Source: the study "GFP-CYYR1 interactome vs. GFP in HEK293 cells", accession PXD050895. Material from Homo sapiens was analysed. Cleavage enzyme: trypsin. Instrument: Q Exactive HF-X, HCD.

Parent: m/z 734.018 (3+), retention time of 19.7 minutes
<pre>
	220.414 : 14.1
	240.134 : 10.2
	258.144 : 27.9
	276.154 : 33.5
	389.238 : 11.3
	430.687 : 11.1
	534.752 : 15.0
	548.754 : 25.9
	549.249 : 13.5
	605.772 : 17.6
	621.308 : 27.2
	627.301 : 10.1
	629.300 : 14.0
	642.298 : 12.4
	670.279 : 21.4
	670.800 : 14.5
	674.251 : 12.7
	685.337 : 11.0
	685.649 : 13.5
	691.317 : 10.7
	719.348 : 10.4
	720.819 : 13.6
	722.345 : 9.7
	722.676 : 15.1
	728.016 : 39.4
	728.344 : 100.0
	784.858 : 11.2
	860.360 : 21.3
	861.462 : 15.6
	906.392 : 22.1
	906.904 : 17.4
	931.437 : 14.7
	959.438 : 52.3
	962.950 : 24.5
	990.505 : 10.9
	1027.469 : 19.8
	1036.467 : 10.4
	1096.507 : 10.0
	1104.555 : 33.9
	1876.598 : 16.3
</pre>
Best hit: NRTQEQCVHNETKNELEK [99%]
Modified residues: none
Formula: C88H146N30O34S
Monoisotopic mass: 2199.0338 Da
Intensity explained: 71%
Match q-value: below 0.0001
Source protein: Dynamin-like GTPase OPA1, mitochondrial (OPA1, O60313)
Protein positions: 780-797
Neutral mass: 2199.032 Da
Assigned peaks:
<pre>
	220.414 : 14.1 ?
	240.134 : 10.2 ?
	258.144 : 27.9 y2-H2O
	276.154 : 33.5 y2
	389.238 : 11.3 y3
	430.687 : 11.1 b7^2
	534.752 : 15.0 ?
	548.754 : 25.9 b9^2
	549.249 : 13.5 ?
	605.772 : 17.6 b10^2
	621.308 : 27.2 y10^2
	627.301 : 10.1 ?
	629.300 : 14.0 b5
	642.298 : 12.4 ?
	670.279 : 21.4 ?
	670.800 : 14.5 ?
	674.251 : 12.7 ?
	685.337 : 11.0 ?
	685.649 : 13.5 ?
	691.317 : 10.7 ?
	719.348 : 10.4 ?
	720.819 : 13.6 b12^2
	722.345 : 9.7 y12^2
	722.676 : 15.1 ?
	728.016 : 39.4 precursor-H2O^3
	728.344 : 100.0 precursor-NH3^3
	784.858 : 11.2 b13^2
	860.360 : 21.3 b7
	861.462 : 15.6 y7
	906.392 : 22.1 b15^2
	906.904 : 17.4 ?
	931.437 : 14.7 a8
	959.438 : 52.3 b8
	962.950 : 24.5 b16^2
	990.505 : 10.9 y8
	1027.469 : 19.8 b17^2
	1036.467 : 10.4 ?
	1096.507 : 10.0 b9
	1104.555 : 33.9 y9
	1876.598 : 16.3 ?
</pre>